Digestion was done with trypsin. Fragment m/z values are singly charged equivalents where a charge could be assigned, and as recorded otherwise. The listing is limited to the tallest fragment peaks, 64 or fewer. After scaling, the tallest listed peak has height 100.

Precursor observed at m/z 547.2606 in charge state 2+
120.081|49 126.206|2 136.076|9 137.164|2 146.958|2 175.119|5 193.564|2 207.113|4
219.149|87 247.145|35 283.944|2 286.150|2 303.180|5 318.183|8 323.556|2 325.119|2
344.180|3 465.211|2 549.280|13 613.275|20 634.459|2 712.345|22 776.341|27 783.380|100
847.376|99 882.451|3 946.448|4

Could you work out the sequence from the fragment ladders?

The neutral mass of the precursor (m/z 547.2606, 2+) is 1092.507 Da.

The y series is read from the C-terminus and starts from water plus a proton (19.018):
y1 175.119: +156.101 = R
y2 303.180: +128.061 = Q
y4 613.275: +310.095 = a gap that could be M(+15.99) + Y
y5 776.341: +163.066 = Y
y6 847.376: +71.035 = A
y7 946.448: +99.072 = V
From the final y ion to the full peptide (MH+): 147.07 = F

The b series is read from the N-terminus and starts from a proton (1.007):
b2 247.145: +246.138 = a gap that could be F + V
b3 318.183: +71.038 = A

What the steps support is FVAY[310.095 Da]QR; they leave the rest open.

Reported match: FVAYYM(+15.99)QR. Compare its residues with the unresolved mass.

310.095 Da is YM(+15.99), whose residues add up to 310.099.
The peptide's calculated mass is 1092.506 Da.

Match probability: 0.99
Peaks accounted for:
- y6-64, 783.38
- y6, 847.38
- a2, 219.15
- imm(F), 120.08
- b2, 247.15
- y5, 776.34
- y5-64, 712.35
- y4, 613.28
- y4-64, 549.28
- imm(Y), 136.08
- b3, 318.18
- y2, 303.18
- y1, 175.12
- y7, 946.45
- y7-64, 882.45
- y7-17^2+, 465.21
- y2-17, 286.15